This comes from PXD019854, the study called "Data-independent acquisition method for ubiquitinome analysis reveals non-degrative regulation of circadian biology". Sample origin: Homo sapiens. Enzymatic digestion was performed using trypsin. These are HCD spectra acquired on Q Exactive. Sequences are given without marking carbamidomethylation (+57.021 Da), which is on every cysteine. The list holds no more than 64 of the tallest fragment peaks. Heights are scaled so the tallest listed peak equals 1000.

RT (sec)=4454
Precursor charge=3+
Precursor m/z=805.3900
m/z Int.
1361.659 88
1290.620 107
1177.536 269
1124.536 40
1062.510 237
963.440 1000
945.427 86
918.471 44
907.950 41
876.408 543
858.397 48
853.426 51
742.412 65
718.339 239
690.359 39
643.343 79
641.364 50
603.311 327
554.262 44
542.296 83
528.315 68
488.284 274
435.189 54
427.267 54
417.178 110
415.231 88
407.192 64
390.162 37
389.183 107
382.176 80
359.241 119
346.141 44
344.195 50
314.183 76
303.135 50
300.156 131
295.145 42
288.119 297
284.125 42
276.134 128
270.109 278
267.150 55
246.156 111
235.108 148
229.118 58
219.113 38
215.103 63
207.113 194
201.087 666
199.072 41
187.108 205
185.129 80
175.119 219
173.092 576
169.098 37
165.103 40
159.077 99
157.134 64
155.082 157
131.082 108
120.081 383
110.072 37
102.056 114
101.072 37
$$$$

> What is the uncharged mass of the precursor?
Computed: 2413.148 Da. Method: (m/z − 1.00728) × 3.

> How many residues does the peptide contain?
21 residues.

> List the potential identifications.
AESFFQTK[GG]ALDVSASDDEIAR - confident

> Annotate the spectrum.
101.072 is imm Q, 102.056 is imm E, 120.081 is imm F, 131.082 is int. SA-CO, 157.134 is int. AL-CO, 159.077 is int. SA, 169.098 is int. VS-H2O, 173.092 is a2, 175.119 is y1, 185.129 is int. AL, 187.108 is int. VS, 201.087 is b2, 207.113 is int. SF-CO, 215.103 is int. DV, 229.118 is int. LD, 235.108 is int. SF, 246.156 is y2, 267.150 is int. FF-CO, 270.109 is b3-H2O, 276.134 is int. FQ, 288.119 is b3, 295.145 is int. FF, 300.156 is int. ALD, 314.183 is int. K[GG]A, 344.195 is int. TK[GG], 359.241 is y3, 382.176 is int. SFF, 407.192 is a4, 415.231 is int. TK[GG]A, 417.178 is b4-H2O, 427.267 is int. K[GG]AL, 435.189 is b4, 488.284 is y4, 528.315 is int. TK[GG]AL, 542.296 is int. K[GG]ALD, 554.262 is b9-NH3++, 603.311 is y5, 718.339 is y6, 858.397 is y8-H2O, 876.408 is y8, 907.950 is y16-H2O++, 945.427 is y9-H2O, 963.440 is y9, 1062.510 is y10, 1124.536 is b9, 1177.536 is y11, 1290.620 is y12, 1361.659 is y13

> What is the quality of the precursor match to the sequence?
Calculated m/z: 805.3872; error: +3.5 ppm.